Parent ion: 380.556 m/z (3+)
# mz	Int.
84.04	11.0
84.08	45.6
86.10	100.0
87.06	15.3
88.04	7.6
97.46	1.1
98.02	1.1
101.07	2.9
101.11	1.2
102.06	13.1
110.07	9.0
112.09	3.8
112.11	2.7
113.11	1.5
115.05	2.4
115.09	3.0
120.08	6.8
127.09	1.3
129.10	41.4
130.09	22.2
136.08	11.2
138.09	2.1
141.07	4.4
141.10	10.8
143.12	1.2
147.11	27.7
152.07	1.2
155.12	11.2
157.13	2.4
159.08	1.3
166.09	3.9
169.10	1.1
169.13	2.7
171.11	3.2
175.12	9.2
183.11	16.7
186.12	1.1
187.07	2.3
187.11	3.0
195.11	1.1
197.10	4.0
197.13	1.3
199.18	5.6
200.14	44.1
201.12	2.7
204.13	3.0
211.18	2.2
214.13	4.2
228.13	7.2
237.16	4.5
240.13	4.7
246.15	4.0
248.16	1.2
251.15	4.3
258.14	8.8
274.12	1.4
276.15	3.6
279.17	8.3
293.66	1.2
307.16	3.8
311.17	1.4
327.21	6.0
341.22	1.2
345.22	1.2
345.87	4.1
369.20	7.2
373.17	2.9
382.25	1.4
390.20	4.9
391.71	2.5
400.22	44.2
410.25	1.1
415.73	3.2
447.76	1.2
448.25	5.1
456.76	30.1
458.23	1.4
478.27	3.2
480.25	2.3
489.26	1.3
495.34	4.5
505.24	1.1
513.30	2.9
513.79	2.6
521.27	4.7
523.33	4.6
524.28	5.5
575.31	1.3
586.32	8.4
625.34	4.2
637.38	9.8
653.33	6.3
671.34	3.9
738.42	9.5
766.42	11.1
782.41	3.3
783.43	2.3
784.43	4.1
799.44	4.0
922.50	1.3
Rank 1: NLLGRPVNEK (prob. 99%)
PTMs: none; Theoretical neutral mass: 1138.6459 Da; Intensity explained: 64%; Protein match: AAEL009735-PA (AaeL_AAEL009735, A0A1S4FND7); Protein positions: 265-274; Taxon: Aedes aegypti; Residues the ladder does not order: G4-R5, P6-V7
Identified fragments: 147.11 y1, 276.15 y2, 390.20 y3, 586.32 y5, 293.66 y5(2+), 799.44 y7, 400.22 y7(2+), 456.76 y8(2+), 513.30 y9(2+), 228.13 b2, 341.22 b3, 129.10 y1-H2O, 130.09 y1-NH3, 258.14 y2-H2O, 373.17 y3-NH3, 782.41 y7-NH3, 391.71 y7-NH3(2+), 447.76 y8-H2O(2+), 448.25 y8-NH3(2+), 87.06 a1, 200.14 a2, 143.12 int. LG-CO, 169.13 int. PV-CO, 171.11 int. LG, 197.13 int. PV, 214.13 int. GR, 311.17 int. PVN, 327.21 int. LGR, 410.25 int. GRPV, 84.04 imm E-H2O, 84.08 imm K-NH3, 86.10 imm L/I, 101.11 imm K, 102.06 imm E, 112.09 imm R-NH3

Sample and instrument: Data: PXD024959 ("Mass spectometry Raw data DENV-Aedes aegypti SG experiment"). The study's record names Aedes aegypti and Dengue virus. enzyme=trypsin.